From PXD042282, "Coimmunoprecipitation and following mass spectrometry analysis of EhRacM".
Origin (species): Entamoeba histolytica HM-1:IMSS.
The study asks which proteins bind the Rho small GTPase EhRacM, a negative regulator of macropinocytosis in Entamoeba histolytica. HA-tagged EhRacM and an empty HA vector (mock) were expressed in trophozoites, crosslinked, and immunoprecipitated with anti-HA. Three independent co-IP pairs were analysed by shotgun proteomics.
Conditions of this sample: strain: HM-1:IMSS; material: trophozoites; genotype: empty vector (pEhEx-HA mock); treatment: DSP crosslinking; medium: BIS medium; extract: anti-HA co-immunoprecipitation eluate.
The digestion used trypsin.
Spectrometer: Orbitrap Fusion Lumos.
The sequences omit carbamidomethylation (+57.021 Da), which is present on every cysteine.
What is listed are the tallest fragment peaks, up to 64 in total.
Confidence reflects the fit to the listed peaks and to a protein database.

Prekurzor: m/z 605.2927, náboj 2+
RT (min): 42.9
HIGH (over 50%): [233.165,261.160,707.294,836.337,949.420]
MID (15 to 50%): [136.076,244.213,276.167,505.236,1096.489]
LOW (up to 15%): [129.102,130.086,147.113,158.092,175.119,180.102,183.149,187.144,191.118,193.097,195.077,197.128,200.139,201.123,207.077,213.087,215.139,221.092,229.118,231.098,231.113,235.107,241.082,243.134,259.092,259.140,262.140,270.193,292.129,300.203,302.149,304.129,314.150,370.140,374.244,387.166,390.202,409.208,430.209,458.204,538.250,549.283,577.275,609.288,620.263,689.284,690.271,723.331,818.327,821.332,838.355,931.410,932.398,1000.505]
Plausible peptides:
  IFIESDNDTR, 0.99
Molecular formula: C51H80N14O20
Monoisotopic mass: 1208.5673 Da
Mass error: +2.9 ppm
Cleavages seen: 8 of 9
Fragment ions: y1-NH3 158.092, y1 175.119, IE-CO internal 215.139, a2 233.165, IE internal 243.134, y2-NH3 259.140, b2 261.160, y2 276.167, b3 374.244, FIE internal 390.202, y4 505.236, y5 620.263, y6-H2O 689.284, y6-NH3 690.271, y6 707.294, y7-H2O 818.327, y7 836.337, y8-H2O 931.410, y8-NH3 932.398, y8 949.420, y9 1096.489